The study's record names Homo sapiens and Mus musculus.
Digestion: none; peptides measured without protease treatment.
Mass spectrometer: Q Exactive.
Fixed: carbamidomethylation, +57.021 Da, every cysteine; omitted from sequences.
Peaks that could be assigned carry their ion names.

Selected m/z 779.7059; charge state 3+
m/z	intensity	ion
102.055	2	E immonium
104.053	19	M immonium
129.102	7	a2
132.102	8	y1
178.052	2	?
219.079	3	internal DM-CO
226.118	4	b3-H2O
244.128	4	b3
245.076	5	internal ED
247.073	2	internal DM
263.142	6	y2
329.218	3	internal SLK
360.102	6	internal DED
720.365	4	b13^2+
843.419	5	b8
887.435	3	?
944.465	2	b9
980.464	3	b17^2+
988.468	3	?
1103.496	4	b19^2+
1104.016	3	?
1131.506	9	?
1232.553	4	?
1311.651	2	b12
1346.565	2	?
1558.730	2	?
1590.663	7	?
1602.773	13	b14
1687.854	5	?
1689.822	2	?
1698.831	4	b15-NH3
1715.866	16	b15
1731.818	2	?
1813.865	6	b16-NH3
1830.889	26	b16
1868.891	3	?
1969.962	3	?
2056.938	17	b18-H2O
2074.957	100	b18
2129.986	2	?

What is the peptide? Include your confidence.
VGSLKNEDTPNRQYLDEDML
Assignment confidence: very strong, 99%